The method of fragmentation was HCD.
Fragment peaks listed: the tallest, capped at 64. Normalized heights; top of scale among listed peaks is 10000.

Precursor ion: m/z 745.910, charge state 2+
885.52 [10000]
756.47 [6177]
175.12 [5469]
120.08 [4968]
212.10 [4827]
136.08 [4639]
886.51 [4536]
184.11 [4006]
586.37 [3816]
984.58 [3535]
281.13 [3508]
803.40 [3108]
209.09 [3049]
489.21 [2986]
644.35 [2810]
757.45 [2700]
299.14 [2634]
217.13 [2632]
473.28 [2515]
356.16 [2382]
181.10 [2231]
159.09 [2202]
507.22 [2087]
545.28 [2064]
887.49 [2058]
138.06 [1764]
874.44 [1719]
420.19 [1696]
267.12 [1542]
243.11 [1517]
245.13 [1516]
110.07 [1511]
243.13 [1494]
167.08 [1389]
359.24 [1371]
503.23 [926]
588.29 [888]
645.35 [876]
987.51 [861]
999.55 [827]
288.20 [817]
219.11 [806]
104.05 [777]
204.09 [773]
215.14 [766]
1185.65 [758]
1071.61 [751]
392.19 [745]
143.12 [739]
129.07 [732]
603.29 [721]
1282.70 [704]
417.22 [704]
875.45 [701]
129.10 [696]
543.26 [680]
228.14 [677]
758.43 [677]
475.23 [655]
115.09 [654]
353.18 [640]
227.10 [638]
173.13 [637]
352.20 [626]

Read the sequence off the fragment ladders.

At charge 2+, a precursor m/z of 745.910 gives a neutral mass of 1489.805 Da.

y series, C-terminal residue first, counted from water plus a proton (19.018):
y1 175.12: +156.10 = R
y2 288.20: +113.08 = L/I
y3 359.24: +71.04 = A
y4 473.28: +114.04 = N
y5 586.37: +113.09 = L/I
y7 756.47: +170.10 = a gap that may be A + V, or G + L/I (this step gives no order)
y8 885.52: +129.05 = E
y9 984.58: +99.06 = V
y10 1071.61: +87.03 = S
y11 1185.65: +114.04 = N
y12 1282.70: +97.05 = P
Last y ion to MH+: 208.11 = a gap that may be A + H (this step gives no order)

The b series goes from the N-terminus, and its starting value is a proton (1.007):
b2 209.09: +208.08 = a gap that may be A + H (this step gives no order)
b4 420.19: +211.10 = a gap that may be N + P (this step gives no order)
b5 507.22: +87.03 = S

Result: [208.08]PNSVE[170.10]LNALR, incomplete where a mass is shown. Read L as L or I.

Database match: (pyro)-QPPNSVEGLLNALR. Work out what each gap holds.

208.08: (pyro)-QP, 208.085 by calculation
170.10: GL, 170.106 by calculation
Whole peptide: calculated 1489.789 Da, measured 1489.805.

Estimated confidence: 0.90
Assignments: 885.52 [y8], 756.47 [y7], 175.12 [y1], 586.37 [y5], 984.58 [y9], 281.13 [internal PNS-H2O], 209.09 [b2], 489.21 [b5-H2O], 299.14 [internal PNS], 473.28 [y4], 181.10 [a2], 507.22 [b5], 420.19 [b4], 359.24 [y3], 588.29 [b6-H2O], 288.20 [y2], 1185.65 [y11], 1071.61 [y10], 392.19 [a4], 1282.70 [y12]